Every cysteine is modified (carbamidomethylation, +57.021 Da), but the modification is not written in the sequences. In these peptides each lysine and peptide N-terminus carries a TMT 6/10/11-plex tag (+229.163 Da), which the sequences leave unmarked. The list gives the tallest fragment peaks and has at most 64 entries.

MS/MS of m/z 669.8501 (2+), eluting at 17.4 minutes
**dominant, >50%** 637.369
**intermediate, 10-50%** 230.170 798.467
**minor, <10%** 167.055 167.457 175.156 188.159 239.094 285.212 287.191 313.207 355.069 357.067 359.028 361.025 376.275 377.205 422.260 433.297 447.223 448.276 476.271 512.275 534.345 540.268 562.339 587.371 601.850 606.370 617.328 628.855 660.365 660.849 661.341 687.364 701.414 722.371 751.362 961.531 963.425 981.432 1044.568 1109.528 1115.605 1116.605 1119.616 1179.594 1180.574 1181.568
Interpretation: GCGLCGEK
Match confidence: highly likely, 90%
Not ruled out: none
PTMs: only the fixed ones; Molecular formula: C49[13C]8H97N13[15N]2O17S2; Calculated monoisotopic mass: 1337.6837 Da; Mass error: +1.4 ppm; Intensity explained: 15%; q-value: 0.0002; Organism: Oceanidesulfovibrio marinus; Neutral mass: 1337.686 Da
Annotated peaks:
- y(1), 376.275
- y(3), 562.339
- y(4), 722.371
- b(1), 287.191
- b(2), 447.223
- b(4), 617.328
- b(7), 963.425
- prec-H2O²⁺, 660.849
- prec-NH3²⁺, 661.341
- tag ion, 230.170

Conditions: Sample from Oceanidesulfovibrio marinus. Sample conditions: run type: fraction series; strain: CS1; material: cells. Digestion: trypsin. Spectra from Q Exactive Plus, fragmentation method HCD.